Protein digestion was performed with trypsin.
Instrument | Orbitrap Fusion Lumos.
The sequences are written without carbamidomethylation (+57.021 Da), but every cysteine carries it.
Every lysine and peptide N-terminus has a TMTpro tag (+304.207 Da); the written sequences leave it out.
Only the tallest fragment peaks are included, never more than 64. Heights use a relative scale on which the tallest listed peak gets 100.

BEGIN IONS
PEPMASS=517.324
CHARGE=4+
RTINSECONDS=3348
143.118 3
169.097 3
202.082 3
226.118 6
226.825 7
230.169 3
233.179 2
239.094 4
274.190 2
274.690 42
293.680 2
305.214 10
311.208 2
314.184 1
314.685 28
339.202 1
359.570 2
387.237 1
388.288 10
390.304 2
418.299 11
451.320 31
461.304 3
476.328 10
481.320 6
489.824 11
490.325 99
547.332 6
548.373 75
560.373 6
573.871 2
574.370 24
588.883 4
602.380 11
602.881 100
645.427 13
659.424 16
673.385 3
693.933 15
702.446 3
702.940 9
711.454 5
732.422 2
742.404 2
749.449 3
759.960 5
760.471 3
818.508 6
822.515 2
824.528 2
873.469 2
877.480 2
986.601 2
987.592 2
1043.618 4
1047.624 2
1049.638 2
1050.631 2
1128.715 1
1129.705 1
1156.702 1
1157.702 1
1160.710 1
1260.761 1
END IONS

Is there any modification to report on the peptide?
No, none to report.

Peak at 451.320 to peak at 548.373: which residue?
Gap: 97.053 | Match: proline (P) | Residue mass: 97.053

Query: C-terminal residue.
K, lysine.

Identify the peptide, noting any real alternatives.
IEKPAGISNPK [confident, 99%]

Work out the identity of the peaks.
169.097 PA internal, 202.082 SN internal, 226.118 PAG internal, 274.690 y2 2+, 305.214 tag ion, 339.202 PAGI internal, 390.304 a1, 418.299 b1, 451.320 y1, 481.320 b3-H2O 2+, 490.325 b3 2+, 548.373 y2, 574.370 b5 2+, 602.881 b6 2+, 659.424 b7 2+, 693.933 b8-H2O 2+, 702.940 b8 2+, 732.422 y4-NH3, 749.449 y4, 759.960 b9 2+, 760.471 y9 2+

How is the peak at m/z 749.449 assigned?
m/z 749.449 is y4: the last 4 residues (SNPK), charge 1+.

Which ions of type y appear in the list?
y1, y2, y4 and y9.

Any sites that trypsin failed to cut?
Missed sites: 0.